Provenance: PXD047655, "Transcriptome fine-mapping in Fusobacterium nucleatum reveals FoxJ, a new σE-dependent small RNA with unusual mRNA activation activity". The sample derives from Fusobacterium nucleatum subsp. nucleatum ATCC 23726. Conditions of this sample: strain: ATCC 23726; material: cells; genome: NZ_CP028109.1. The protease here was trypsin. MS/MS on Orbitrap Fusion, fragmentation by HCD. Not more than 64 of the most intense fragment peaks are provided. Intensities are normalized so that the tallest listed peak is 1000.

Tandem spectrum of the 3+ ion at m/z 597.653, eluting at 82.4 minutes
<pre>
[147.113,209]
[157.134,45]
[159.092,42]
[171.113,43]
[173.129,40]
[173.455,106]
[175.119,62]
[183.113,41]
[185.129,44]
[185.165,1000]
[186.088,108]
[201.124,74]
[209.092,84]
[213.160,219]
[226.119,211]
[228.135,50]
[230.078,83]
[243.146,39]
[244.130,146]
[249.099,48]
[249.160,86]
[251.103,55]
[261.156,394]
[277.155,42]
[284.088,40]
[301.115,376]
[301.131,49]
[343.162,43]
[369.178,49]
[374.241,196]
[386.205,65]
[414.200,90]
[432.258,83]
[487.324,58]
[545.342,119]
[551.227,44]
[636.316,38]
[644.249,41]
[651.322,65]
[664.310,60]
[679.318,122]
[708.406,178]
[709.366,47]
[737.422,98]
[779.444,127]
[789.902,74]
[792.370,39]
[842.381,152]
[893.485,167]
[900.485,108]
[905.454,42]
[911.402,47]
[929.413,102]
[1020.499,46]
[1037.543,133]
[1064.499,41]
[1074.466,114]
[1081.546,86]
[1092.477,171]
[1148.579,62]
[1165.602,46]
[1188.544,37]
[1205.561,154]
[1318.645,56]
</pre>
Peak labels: y1 = 147.113, int. IA-CO = 157.134, int. IA = 185.129, a2 = 185.165, int. AN = 186.088, b2 = 213.160, int. LN = 228.135, int. ND = 230.078, y2-H2O = 243.146, y2-NH3 = 244.130, int. YI-CO = 249.160, int. YS = 251.103, y2 = 261.156, int. YI = 277.155, int. AND = 301.115, int. HY = 301.131, int. NDI = 343.162, y3 = 374.241, int. IAND = 414.200, y4 = 487.324, int. HYSY = 551.227, b12++ = 709.366, y6 = 737.422, y13++ = 789.902, y7 = 900.485, y8 = 1037.543, y9-NH3 = 1148.579, y9 = 1165.602
Candidate sequences:
* VIANDIQHYSYILNK [0.99]
Theoretical neutral mass: 1789.9363 Da
Matched intensity: 57%
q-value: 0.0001
Source protein: site-specific DNA-methyltransferase (adenine-specific) (HMPREF0397_1795, D5RF10)
Residues: 52-66
Protein's organism: Fusobacterium nucleatum
Measured neutral mass: 1789.937 Da
Residues the ladder does not order: V1-I2, A3-I6, S10-Y11